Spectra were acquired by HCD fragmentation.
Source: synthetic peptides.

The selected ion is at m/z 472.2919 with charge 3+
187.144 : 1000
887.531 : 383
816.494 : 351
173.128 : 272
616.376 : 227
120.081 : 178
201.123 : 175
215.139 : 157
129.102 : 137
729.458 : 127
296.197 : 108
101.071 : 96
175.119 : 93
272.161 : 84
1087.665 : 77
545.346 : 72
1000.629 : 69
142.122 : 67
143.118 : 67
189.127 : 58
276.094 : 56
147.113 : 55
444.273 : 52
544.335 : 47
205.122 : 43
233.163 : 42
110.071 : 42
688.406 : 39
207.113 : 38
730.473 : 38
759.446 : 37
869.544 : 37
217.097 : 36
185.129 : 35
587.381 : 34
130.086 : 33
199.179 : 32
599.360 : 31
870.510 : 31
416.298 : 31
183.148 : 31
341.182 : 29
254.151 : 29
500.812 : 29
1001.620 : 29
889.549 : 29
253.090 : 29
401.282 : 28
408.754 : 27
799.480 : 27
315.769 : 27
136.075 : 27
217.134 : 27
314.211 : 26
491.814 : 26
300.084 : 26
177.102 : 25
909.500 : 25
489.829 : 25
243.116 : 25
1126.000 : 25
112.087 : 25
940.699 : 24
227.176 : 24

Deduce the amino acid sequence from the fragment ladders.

Precursor (3+) at m/z 472.2919: neutral mass 1413.854 Da.

Take water plus a proton (19.018) as the start and read the y series from the C-terminus:
y1 147.113: +128.095 = K
y3 416.298: +269.185 = possibly L/I + R (order not shown)
y4 545.346: +129.048 = E
y5 616.376: +71.030 = A
y6 729.458: +113.082 = L/I
y7 816.494: +87.036 = S
y8 887.531: +71.037 = A
y9 1000.629: +113.098 = L/I
y10 1087.665: +87.036 = S
Gap from the last y ion to MH+: 327.20 = an unresolved gap

b-ion series, N-terminus onward, starting at 1.007 (a proton):
b2 215.139: +214.132 = possibly L/I + T (order not shown)
b? 799.480: +584.341 = an unresolved gap

Between the cleavages of b 215.139 and y 1087.665, by the precursor mass: 113.06 = L/I

Putting the steps together: (214.132 Da)LSLASLAE(269.185 Da)K. This is not a full sequence. L stands for leucine or isoleucine, which have the same mass.

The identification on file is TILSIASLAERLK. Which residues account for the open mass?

- TI: calculated 214.132, observed 214.132
- RL: calculated 269.185, observed 269.185
Total: 1413.856 Da calculated, 1413.854 Da from the precursor.

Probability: 0.99
Peak identities: 147.113 = y1, 416.298 = y3, 545.346 = y4, 616.376 = y5, 729.458 = y6, 816.494 = y7, 408.754 = y7++, 887.531 = y8, 444.273 = y8++, 1000.629 = y9, 500.812 = y9++, 1087.665 = y10, 544.335 = y10++, 215.139 = b2, 799.480 = b8, 129.102 = y1-H2O, 130.086 = y1-NH3, 599.360 = y5-NH3, 870.510 = y8-NH3, 491.814 = y9-H2O++, 187.144 = a2, 173.128 = LS-CO internal, 185.129 = IA internal, 199.179 = IL-CO internal, 201.123 = LS internal, 227.176 = IL internal, 254.151 = SIA-H2O internal, 272.161 = SIA internal, 112.087 = imm. R-NH3